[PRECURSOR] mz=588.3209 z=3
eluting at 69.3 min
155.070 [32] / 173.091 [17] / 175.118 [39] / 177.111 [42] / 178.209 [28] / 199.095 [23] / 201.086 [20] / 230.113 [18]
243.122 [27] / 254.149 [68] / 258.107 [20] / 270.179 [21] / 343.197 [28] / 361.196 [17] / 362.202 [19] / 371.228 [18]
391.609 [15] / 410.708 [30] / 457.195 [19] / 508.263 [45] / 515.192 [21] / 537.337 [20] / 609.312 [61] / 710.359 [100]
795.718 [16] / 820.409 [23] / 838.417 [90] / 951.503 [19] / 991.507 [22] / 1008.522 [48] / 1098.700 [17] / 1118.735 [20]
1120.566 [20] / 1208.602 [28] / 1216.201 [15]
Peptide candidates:
1) ATVVALAEGLQTTFWR (prob. 99%)
Theoretical neutral mass: 1761.9414 Da; Precursor mass error: -0.3 ppm; Cleavages seen: 11 of 15; From protein: O-methyltransferase Omt (omt, I7GBD4); Position in protein: 88-103; Protein's organism: Mycolicibacterium smegmatis; Measured neutral mass: 1761.941 Da; Stretches of unproven order: A1-T2, A5-L6, A7-E8
Fragment assignments:
155.070 [32] ? / 173.091 [17] b_2 / 175.118 [39] y_1 / 177.111 [42] ? / 178.209 [28] ? / 199.095 [23] ? / 201.086 [20] int AE / 230.113 [18] int QT
243.122 [27] ? / 254.149 [68] b_3-18 / 258.107 [20] int AEG / 270.179 [21] int VVA / 343.197 [28] int LQT / 361.196 [17] y_2 / 362.202 [19] ? / 371.228 [18] b_4
391.609 [15] ? / 410.708 [30] y_6-18^2 / 457.195 [19] ? / 508.263 [45] y_3 / 515.192 [21] ? / 537.337 [20] b_6-18 / 609.312 [61] y_4 / 710.359 [100] y_5
795.718 [16] ? / 820.409 [23] y_6-18 / 838.417 [90] y_6 / 951.503 [19] y_7 / 991.507 [22] ? / 1008.522 [48] y_8 / 1098.700 [17] ? / 1118.735 [20] ?
1120.566 [20] ? / 1208.602 [28] y_10 / 1216.201 [15] ?

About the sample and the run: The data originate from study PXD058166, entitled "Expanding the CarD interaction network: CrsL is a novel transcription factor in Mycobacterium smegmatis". Species sampled: Mycolicibacterium smegmatis. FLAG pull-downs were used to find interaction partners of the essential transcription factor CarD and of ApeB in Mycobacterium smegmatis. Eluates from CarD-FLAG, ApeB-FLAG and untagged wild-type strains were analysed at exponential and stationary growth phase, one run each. Experimental condition: material: cells; genotype: ApeB-FLAG; treatment: anhydrotetracycline induction; dose: 10 ng/mL anhydrotetracycline; time: stationary phase (24 h); medium: Middlebrook 7H9 with 0.2% glycerol and 0.05% Tween 80; extract: anti-FLAG immunoprecipitation eluate. The protein sample was treated with trypsin for digestion. Spectra from Orbitrap Fusion Lumos, fragmentation method HCD.